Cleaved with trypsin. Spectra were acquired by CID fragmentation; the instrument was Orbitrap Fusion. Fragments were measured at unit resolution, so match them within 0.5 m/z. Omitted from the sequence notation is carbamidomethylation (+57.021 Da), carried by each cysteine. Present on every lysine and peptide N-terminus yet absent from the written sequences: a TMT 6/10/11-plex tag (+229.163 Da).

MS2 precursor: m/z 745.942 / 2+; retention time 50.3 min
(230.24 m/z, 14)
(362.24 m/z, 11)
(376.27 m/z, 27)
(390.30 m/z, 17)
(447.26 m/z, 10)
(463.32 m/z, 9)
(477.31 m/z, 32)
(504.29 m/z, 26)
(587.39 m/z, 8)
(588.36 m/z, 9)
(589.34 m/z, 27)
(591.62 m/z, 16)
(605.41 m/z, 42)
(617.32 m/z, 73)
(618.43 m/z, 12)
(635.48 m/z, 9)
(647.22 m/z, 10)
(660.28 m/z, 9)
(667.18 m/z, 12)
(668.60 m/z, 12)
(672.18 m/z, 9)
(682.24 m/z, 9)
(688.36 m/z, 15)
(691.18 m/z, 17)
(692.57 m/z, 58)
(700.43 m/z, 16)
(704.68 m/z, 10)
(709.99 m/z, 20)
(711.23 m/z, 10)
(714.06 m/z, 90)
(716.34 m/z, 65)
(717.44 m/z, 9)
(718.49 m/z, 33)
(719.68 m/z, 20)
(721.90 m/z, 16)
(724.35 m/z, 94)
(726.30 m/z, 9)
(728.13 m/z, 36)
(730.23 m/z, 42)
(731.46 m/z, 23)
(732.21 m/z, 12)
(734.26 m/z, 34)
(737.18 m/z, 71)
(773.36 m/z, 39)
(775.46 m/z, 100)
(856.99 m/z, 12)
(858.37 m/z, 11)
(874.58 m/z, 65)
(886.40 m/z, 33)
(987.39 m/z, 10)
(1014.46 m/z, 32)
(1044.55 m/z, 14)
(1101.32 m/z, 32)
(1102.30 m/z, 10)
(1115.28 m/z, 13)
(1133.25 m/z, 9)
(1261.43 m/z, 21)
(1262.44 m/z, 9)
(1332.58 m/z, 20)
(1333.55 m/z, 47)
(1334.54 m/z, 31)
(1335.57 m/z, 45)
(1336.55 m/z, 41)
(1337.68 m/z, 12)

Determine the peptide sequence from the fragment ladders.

The precursor ion (m/z 745.942, charge 2+) has a neutral mass of 1489.869 Da.

y ions, from the C-terminus, starting at water plus a proton (19.018):
y1 376.27: +357.25 = K(+229.16)
y2 477.31: +101.04 = T
y3 605.41: +128.10 = Q
y4 718.49: +113.08 = L/I
y5 775.46: +56.97 = G
y6 874.58: +99.12 = V
y8 1044.55: +169.97 = maybe A + V, or G + L/I; order not shown
Last y ion to whole peptide (MH+): 446.33 = maybe C(+57.02) + G, after taking off the terminal +229.16; order not shown

We read the b series from the N-terminus, starting from a proton (1.007):
b1 390.30: +389.29 = C(+57.02) with the terminal +229.16
b2 447.26: +56.96 = G
b3 504.29: +57.03 = G
b4 617.32: +113.03 = L/I
b5 716.34: +99.02 = V
b6 773.36: +57.02 = G
b7 886.40: +113.04 = L/I
b8 1014.46: +128.06 = Q
Remainder from the last b ion to MH+ minus water: 458.41 = maybe K(+229.16) + T; order not shown

The match is CGGIVGIQTK (calculated mass 1489.869 Da). The mass differences alone cannot distinguish L from I.

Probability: 99%
Interpreted peaks: 376.27 is y(1) | 477.31 is y(2) | 605.41 is y(3) | 718.49 is y(4) | 775.46 is y(5) | 874.58 is y(6) | 1044.55 is y(8) | 390.30 is b(1) | 447.26 is b(2) | 504.29 is b(3) | 617.32 is b(4) | 716.34 is b(5) | 773.36 is b(6) | 886.40 is b(7) | 1014.46 is b(8) | 587.39 is y(3)-H2O | 588.36 is y(3)-NH3 | 700.43 is y(4)-H2O | 362.24 is a(1) | 589.34 is a(4) | 688.36 is a(5) | 737.18 is precursor-H2O 2+ | 618.43 is b(4) 13C | 717.44 is b(5) 13C | 719.68 is y(4) 13C